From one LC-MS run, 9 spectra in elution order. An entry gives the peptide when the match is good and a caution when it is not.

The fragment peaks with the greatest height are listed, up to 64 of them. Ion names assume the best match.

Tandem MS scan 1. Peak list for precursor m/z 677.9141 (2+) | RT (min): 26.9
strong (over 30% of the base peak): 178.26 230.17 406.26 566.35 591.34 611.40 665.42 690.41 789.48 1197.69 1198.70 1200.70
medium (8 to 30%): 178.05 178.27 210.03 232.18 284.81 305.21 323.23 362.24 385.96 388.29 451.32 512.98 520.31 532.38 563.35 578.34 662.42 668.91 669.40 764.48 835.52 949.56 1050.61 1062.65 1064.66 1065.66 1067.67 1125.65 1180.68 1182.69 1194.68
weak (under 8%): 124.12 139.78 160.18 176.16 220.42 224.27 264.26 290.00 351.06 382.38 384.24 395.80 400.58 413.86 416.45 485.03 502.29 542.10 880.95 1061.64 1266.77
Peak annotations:
305.21 → cleaved tag
406.26 → b1
502.29 → b2-H2O
520.31 → b2
563.35 → a3
566.35 → y2
591.34 → b3
611.40 → b6++
662.42 → a4
665.42 → y3
668.91 → p-H2O++
669.40 → p-NH3++
690.41 → b4
764.48 → y4
789.48 → b5
835.52 → y5
949.56 → y6
Hits:
1. (tmtpro)-TNAVVK(tmtpro)D (confidence 0.99)
Mass error: +1.7 ppm
Intensity explained: 43%
Protein match: Laminin subunit alpha-2 (Lama2, Q60675)
Neutral mass: 1353.814 Da
Cleavage: one end was not made by the enzyme

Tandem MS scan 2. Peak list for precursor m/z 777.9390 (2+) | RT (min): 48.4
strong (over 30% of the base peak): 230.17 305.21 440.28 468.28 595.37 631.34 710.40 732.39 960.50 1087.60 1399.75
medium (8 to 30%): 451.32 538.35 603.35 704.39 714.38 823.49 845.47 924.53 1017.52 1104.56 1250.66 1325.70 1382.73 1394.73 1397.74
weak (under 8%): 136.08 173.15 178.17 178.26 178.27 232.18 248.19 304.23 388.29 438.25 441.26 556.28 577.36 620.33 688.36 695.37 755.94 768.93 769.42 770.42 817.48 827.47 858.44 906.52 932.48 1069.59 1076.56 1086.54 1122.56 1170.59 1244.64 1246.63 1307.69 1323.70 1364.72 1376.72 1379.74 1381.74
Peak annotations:
136.08 → Imm-Y
305.21 → cleaved tag
440.28 → a1
451.32 → y1
468.28 → b1
538.35 → y2
577.36 → y3-H2O
595.37 → y3
603.35 → a2
631.34 → b2
704.39 → a3
710.40 → y4
714.38 → b3-H2O
732.39 → b3
768.93 → p-H2O++
769.42 → p-NH3++
817.48 → a4
823.49 → y5
827.47 → b4-H2O
845.47 → b4
906.52 → y6-H2O
924.53 → y6
960.50 → b5
1017.52 → b6
1069.59 → y7-H2O
1076.56 → a7
1086.54 → b7-H2O
1087.60 → y7
1104.56 → b7
Hits:
1. (tmtpro)-YYTLN(deam)GSK(tmtpro) (confidence 0.99)
Mass error: +3.1 ppm
Intensity explained: 71%
Protein match: Very long-chain specific acyl-CoA dehydrogenase, mitochondrial (Acadvl, P50544)
Neutral mass: 1553.863 Da

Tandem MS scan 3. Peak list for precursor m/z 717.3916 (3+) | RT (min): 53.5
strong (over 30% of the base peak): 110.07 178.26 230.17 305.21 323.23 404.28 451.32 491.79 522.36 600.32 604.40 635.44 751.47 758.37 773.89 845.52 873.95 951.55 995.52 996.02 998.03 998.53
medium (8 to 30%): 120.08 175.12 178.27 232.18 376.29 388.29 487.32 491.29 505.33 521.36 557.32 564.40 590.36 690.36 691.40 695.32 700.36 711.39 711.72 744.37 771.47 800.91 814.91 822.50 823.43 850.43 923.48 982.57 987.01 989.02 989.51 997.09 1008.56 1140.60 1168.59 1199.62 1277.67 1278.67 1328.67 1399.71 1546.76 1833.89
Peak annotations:
110.07 → Imm-H
120.08 → Imm-F
305.21 → cleaved tag
376.29 → a1
404.28 → b1
451.32 → y1
487.32 → b2-H2O
491.79 → y6++
505.33 → b2
522.36 → y2
600.32 → y8++
604.40 → b3
635.44 → y3
700.36 → y10++
711.39 → p-H2O+++
711.72 → p-NH3+++
751.47 → b4
758.37 → b11++
771.47 → y4-NH3
773.89 → y11++
814.91 → b12++
822.50 → b5
823.43 → y12++
845.52 → y5
850.43 → b13++
873.95 → y13++
951.55 → b6
982.57 → y6
1008.56 → b7
1140.60 → a8
1168.59 → b8
1199.62 → y8
1328.67 → y9
1399.71 → y10
Hits:
1. (tmtpro)-VTVFAEGC(cam)HGH(ox)LAK(tmtpro) (confidence 0.75)
Neutral mass: 2149.153 Da

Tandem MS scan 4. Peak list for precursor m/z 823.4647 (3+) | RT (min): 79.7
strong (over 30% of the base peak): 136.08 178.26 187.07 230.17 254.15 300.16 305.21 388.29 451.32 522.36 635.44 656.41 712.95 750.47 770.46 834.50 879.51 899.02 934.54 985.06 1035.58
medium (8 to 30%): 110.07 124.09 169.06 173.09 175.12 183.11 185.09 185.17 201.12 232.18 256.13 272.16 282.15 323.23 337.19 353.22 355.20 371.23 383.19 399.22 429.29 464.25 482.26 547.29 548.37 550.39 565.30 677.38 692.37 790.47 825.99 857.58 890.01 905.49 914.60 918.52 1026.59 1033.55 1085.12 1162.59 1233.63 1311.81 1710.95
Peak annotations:
169.06 → b2-H2O
173.09 → internal-TA
183.11 → internal-VT-H2O
187.07 → b2
201.12 → internal-VT
272.16 → a3
282.15 → b3-H2O
300.16 → b3
305.21 → cleaved tag
371.23 → a4
399.22 → b4
451.32 → y1
482.26 → b5-H2O
522.36 → y2
635.44 → y3
656.41 → y6++
677.38 → internal-K(tmtpro)ED
712.95 → y7++
750.47 → y4
770.46 → y8++
790.47 → internal-DIK(tmtpro)E
825.99 → y9-NH3++
834.50 → y9++
879.51 → y5
890.01 → y10-H2O++
899.02 → y10++
934.54 → y11++
985.06 → y12++
1026.59 → y13-H2O++
1035.58 → y13++
1085.12 → y14++
1311.81 → y6
Hits:
1. EGIVTTAEQDIK(tmtpro)EDIAK(tmtpro) (confidence 0.99)
Mass error: +2.3 ppm
Intensity explained: 65%
Protein match: Heat shock protein 75 kDa, mitochondrial (Trap1, Q9CQN1)
Neutral mass: 2467.372 Da

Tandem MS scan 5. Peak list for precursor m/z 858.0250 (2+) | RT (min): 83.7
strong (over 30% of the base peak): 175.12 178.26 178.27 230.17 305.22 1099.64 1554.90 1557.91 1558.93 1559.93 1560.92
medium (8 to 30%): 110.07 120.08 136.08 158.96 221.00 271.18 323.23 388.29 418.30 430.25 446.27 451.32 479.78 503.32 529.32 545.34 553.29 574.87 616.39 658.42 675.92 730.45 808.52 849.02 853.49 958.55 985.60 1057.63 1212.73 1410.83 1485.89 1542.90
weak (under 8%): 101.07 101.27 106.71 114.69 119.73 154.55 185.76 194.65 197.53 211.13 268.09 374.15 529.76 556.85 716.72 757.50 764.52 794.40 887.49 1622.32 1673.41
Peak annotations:
175.12 → y1
271.18 → y2-NH3
305.22 → cleaved tag
446.27 → y4
503.32 → b2
545.34 → y5
616.39 → b3
658.42 → y6
730.45 → b4
757.50 → y7
849.02 → p-H2O++
958.55 → b6
985.60 → y9
1057.63 → b7
1099.64 → y10
1212.73 → y11
1410.83 → b11-NH3
Hits:
1. (tmtpro)-PTLNEVVIVSAIR (confidence 0.99)
Mass error: +2.4 ppm
Intensity explained: 26%
Protein match: Acetyl-CoA acetyltransferase, mitochondrial (Acat1, Q8QZT1)
Neutral mass: 1714.035 Da

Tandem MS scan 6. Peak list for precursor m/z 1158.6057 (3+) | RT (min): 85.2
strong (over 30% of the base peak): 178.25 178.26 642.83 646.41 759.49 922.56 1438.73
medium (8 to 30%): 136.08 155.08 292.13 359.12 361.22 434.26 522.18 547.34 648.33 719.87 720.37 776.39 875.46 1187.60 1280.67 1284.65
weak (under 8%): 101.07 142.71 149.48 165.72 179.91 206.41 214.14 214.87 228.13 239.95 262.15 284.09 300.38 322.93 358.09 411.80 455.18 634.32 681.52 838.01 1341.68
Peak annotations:
101.07 → Imm-Q
136.08 → Imm-Y
155.08 → internal-PG
228.13 → internal-VQ
262.15 → y2
292.13 → internal-YQ
359.12 → internal-QDD
361.22 → y3
434.26 → b1
522.18 → internal-YQDD
547.34 → b2
634.32 → y12-NH3++
642.83 → y12++
646.41 → b3
648.33 → y6
719.87 → y14++
720.37 → y14++ iso1
759.49 → b4
776.39 → y7
875.46 → y8
922.56 → b5
1187.60 → y11
1280.67 → b8
1284.65 → y12
1341.68 → y13
1438.73 → y14
Hits:
1. (tmtpro)-EIVIYQDDLEGDVQIPGPPTNVQASEVSR with an M+1 precursor (confidence 0.98)
Intensity explained: 74%
Protein match: Myomesin 2 (Myom2, Q14BI5)
Neutral mass: 3472.795 Da (M+1 peak)

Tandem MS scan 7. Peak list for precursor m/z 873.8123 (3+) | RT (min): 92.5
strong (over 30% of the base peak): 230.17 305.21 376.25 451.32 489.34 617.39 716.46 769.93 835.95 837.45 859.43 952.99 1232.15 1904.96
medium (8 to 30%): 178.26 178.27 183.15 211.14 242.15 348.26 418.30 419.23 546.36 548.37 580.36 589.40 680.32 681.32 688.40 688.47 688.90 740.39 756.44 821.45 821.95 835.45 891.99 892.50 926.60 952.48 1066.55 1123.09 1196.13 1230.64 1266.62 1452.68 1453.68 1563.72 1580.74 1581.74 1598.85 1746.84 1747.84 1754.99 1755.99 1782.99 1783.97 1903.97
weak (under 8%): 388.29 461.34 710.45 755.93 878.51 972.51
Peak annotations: none made
Hits: no reliable match
Neutral mass: 2618.415 Da

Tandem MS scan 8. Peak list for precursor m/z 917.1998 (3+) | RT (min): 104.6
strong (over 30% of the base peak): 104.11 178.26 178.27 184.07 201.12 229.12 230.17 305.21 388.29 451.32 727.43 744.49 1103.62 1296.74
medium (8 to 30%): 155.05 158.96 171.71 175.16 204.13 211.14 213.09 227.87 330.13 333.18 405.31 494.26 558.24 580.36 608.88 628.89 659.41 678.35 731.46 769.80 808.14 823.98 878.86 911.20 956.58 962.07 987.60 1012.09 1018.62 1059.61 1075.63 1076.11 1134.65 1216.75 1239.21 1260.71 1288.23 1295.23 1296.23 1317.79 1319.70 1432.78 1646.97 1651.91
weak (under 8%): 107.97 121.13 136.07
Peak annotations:
201.12 → a2
229.12 → b2
305.21 → cleaved tag
330.13 → internal-VDD
451.32 → y1
558.24 → b5
580.36 → y2
608.88 → y5++
659.41 → y6++
727.43 → y3
808.14 → y13+++
823.98 → y9++
878.86 → y15+++
911.20 → p-H2O+++
1012.09 → b13++
1075.63 → a7
1103.62 → b7
1216.75 → y5
1317.79 → y6
1319.70 → b9
1432.78 → b10
1646.97 → y9
Hits:
1. DLVDDLK(tmtpro)SELTGK(tmtpro)FEK(tmtpro) (confidence 0.99)
Mass error: +1.6 ppm
Intensity explained: 39%
Protein match: Annexin A5 (Anxa5, P48036)
Neutral mass: 2748.578 Da

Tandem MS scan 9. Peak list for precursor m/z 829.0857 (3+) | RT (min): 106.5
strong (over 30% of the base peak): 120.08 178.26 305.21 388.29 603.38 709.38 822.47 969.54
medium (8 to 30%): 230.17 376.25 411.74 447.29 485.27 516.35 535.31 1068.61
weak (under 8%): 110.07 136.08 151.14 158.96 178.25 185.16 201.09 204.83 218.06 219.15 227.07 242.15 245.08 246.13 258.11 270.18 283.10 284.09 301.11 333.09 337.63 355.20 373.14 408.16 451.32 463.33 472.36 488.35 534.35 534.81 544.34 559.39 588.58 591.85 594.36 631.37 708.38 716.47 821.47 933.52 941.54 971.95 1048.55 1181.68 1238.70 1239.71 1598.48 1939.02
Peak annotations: none made
Hits: no confident match
Neutral mass: 2484.235 Da

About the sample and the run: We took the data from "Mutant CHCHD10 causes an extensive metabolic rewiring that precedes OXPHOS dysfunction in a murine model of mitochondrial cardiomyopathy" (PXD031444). organism=Mus musculus. The sample: material: heart. Protease used: trypsin. Instrument = Orbitrap Fusion Lumos; fragmentation = HCD.